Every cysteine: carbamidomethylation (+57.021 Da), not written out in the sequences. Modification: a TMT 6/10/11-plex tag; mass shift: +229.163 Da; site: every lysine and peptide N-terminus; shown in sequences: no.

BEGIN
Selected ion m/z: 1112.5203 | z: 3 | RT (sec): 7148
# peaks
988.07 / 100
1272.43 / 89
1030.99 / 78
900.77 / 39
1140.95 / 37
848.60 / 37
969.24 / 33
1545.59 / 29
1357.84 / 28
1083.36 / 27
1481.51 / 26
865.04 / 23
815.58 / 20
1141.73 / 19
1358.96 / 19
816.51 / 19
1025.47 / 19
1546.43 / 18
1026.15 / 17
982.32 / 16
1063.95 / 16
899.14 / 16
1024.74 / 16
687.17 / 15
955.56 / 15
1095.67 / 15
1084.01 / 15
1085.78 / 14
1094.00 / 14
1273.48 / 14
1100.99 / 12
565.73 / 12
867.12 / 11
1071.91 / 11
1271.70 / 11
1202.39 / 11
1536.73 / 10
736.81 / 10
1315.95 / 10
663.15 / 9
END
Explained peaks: 982.32 y17^2 | 565.73 b5^2 | 687.17 b7^2 | 815.58 b9^2 | 865.04 b10^2 | 900.77 b11^2 | 969.24 b12^2 | 1025.47 b13^2 | 1083.36 b14^2 | 1140.95 b15^2 | 1271.70 b17^2 | 1357.84 b19^2 | 1545.59 b22^2
Interpretation: KEREELEQEVAHLDDFDGDMDEPM
Confidence: 0.99
Other candidates: n/a
Modifications: only the fixed ones | Chemical formula: C135[13C]8H221N33[15N]2O52S2 | Calculated mass: 3334.5375 Da | Error: +0.5 ppm | Bond coverage: 12 of 23 | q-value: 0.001 | Organism: Paratrimastix pyriformis | Residues whose order the peaks leave open: K1-E5, L6-E7, Q8-E9, F16-D17, G18-D19, M20-E22, P23-M24

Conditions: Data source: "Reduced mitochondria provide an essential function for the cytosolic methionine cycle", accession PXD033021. Sample source (organism): Paratrimastix pyriformis. Sample conditions: material: cells; tmt channels: differential centrifugation subcellular fractions (LOPIT). Digest: trypsin. For these measurements the instrument was Orbitrap Fusion and fragmentation was done by CID. The fragment scans are low resolution (about ±0.5 m/z).